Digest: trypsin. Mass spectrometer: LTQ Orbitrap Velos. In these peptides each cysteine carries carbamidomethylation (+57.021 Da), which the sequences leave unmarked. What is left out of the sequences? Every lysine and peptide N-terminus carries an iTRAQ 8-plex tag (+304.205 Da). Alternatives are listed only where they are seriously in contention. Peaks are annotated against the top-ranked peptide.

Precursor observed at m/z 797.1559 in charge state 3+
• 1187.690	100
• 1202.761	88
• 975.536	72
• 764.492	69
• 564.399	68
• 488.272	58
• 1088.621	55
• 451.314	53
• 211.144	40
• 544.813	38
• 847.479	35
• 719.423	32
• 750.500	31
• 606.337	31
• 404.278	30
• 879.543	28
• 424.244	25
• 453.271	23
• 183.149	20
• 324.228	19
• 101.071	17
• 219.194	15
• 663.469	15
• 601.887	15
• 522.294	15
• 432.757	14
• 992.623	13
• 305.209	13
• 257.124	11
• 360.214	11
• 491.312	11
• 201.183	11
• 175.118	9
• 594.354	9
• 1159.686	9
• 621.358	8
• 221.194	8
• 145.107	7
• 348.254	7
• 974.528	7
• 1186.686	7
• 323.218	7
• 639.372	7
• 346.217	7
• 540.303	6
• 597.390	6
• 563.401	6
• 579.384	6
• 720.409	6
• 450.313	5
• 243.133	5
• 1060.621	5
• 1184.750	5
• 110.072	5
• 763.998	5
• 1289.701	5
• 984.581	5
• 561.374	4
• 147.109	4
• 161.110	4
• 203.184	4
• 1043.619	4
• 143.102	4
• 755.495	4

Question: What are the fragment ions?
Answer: {"1187.69": "b8", "1202.76": "y8", "975.54": "b6", "564.40": "y2", "1088.62": "b7", "451.31": "y1", "211.14": "int PL", "847.48": "b5", "719.42": "b4", "750.50": "y4", "606.34": "b3", "404.28": "b1", "879.54": "y5", "453.27": "int PLLE", "183.15": "int PL-CO", "324.23": "int PLL", "101.07": "imm. Q", "663.47": "y3", "601.89": "y8 2+", "992.62": "y6", "305.21": "tag ion", "257.12": "int QQ", "491.31": "b2", "639.37": "int PLLESV", "540.30": "int PLLES", "243.13": "int LE", "1060.62": "a7", "1184.75": "y8-H2O", "984.58": "y15-H2O 2+"}

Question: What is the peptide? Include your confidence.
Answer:
#1 VSN(deam)LQQLVPLLESVIK, confident

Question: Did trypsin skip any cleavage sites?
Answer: Zero.

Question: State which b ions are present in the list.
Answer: b1, b2, b3, b4, b5, b6, b7 and b8.